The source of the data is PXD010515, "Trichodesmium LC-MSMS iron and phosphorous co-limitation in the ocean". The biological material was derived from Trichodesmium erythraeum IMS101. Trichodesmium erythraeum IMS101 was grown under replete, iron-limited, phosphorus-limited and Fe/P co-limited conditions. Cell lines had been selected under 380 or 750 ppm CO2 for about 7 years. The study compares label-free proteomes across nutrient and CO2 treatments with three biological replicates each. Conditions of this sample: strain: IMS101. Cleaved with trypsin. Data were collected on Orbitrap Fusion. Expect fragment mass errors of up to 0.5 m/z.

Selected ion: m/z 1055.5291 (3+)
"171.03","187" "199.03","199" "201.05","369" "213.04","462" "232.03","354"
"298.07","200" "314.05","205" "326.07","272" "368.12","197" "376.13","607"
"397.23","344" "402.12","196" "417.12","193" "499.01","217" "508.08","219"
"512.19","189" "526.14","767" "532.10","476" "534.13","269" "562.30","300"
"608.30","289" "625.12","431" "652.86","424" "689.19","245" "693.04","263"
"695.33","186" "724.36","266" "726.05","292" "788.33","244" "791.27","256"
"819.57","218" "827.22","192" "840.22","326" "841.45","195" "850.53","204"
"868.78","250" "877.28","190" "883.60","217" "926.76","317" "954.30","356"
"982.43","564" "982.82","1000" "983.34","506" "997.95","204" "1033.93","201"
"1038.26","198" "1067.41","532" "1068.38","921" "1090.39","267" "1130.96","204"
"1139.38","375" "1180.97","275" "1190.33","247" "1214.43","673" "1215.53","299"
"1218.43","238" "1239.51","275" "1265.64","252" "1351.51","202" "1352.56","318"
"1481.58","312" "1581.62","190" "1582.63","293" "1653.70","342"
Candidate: YPDLAEVVVNTPLTATEHFLNFGQFEGR (99%)
PTMs: none; Theoretical neutral mass: 3163.5615 Da; Precursor mass error: +1.3 ppm; Explained intensity: 34%; Backbone bonds with an ion: 16 of 27; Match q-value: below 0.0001; Residues the ladder does not order: Y1-D3, L4-E6, N10-T11, P12-L13, T16-E17, F22-Q24, F25-E26, G27-R28
Peak assignments: y17++ = 982.82; y10 = 1214.43; b3 = 376.13; y9 = 1067.41; y20++ = 1139.38; y8 = 954.30; y2 = 232.03; y7 = 840.22; y10 isotope = 1215.53; y9++ = 534.13; y19++ = 1090.39; y13++ = 791.27; b6 = 689.19; b7 = 788.33; y4 = 508.08; y20-NH3++ or y20-H2O++ = 1130.96; y11 = 1351.51; y14++ = 827.22; y15++ = 877.28; y13 = 1581.62